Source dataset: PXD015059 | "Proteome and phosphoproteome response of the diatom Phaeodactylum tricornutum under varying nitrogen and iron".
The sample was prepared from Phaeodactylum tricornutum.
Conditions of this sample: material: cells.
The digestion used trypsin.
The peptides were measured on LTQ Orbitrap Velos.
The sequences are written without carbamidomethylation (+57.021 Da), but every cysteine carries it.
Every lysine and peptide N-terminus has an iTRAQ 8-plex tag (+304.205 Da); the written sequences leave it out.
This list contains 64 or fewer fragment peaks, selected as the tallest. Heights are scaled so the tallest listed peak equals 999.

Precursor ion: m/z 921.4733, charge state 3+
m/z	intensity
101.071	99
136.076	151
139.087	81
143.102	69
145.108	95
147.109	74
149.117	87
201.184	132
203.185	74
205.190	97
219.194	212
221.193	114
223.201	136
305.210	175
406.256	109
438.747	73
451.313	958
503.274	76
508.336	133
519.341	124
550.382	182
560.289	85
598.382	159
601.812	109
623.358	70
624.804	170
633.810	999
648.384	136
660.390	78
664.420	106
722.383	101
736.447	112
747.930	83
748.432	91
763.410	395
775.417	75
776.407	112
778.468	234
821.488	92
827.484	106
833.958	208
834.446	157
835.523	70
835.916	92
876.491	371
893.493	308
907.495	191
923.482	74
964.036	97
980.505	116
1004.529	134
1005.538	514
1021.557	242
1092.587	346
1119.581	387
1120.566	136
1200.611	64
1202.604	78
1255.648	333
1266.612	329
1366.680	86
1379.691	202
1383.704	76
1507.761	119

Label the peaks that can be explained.
y1 +K at 451.313, y2 +V at 550.382, y3 +N at 664.420, y4 +N at 778.468, y5 +D at 893.493, y6 +Q at 1021.557, y7 +A at 1092.587, y8 +Y at 1255.648, y9 +Q at 1383.704, b1 +T at 406.256, b2 +I at 519.341, b3 +E at 648.384, b4 +D at 763.410, b5 +L at 876.491, b6 +E at 1005.538, b7 +N at 1119.581, b8 +M(ox) at 1266.612, b9 +L at 1379.691, b10 +Q at 1507.761, y6-NH3 at 1004.529, y9-NH3 at 1366.680, b8-CH4SO at 1202.604, immonium Q at 101.071, immonium Y at 136.076, whole tag at 305.210

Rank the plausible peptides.
TIEDLENM(ox)LQYAQDNNVK - 99%

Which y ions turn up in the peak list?
y1, y2, y3, y4, y5, y6, y7, y8 and y9.

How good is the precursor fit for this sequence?
m/z calculated: 921.4757. Resulting error: -2.6 ppm.

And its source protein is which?
Pyridine nucleotide-disulfide oxidoreductase domain-containing protein 1 (PTTT1_LOCUS9729, A0A8J9TG59), residues 142 to 159.

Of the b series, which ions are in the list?
b1, b2, b3, b4, b5, b6, b7, b8, b9 and b10.